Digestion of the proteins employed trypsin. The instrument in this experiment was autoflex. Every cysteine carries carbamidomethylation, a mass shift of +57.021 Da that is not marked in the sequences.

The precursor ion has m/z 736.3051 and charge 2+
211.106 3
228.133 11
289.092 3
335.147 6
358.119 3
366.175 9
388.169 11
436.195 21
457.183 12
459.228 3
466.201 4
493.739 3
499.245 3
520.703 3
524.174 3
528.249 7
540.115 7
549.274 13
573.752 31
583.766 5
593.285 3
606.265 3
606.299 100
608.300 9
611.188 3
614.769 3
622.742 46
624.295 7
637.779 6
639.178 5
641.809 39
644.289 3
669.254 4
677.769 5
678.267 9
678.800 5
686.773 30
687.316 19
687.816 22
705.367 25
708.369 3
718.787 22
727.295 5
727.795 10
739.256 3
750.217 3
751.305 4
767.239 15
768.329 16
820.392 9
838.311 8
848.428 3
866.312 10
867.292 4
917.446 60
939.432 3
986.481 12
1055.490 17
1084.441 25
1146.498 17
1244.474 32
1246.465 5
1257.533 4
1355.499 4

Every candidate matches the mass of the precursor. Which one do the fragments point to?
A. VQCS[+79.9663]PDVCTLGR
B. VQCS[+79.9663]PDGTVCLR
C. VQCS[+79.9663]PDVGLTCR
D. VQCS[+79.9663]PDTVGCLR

Option C. Counting the matched b and y ions gives 13 for A, 11 for B, 15 for C and 11 for D.

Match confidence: confident
Matched peaks: 211.106: b2-NH3; 228.133: b2; 335.147: y2; 436.195: y3; 457.183: b4-H3PO4; 459.228: y8^2+; 493.739: y9-H3PO4^2+; 540.115: internal CS[+79.9663]PD; 549.274: y4; 573.752: y10-H3PO4^2+; 606.299: y5; 622.742: y10^2+; 637.779: y11-H3PO4^2+; 677.769: y11-H2O^2+; 686.773: y11^2+; 687.316: prec-H3PO4^2+; 687.816: prec-H3PO4^2+ iso1; 705.367: y6; 727.295: prec-H2O^2+; 727.795: prec-NH3^2+; 750.217: b6-NH3; 767.239: b6; 768.329: b7-H3PO4; 820.392: y7; 838.311: a7; 866.312: b7; 917.446: y8; 1084.441: y9; 1146.498: y10-H3PO4; 1244.474: y10; 1355.499: y11-NH3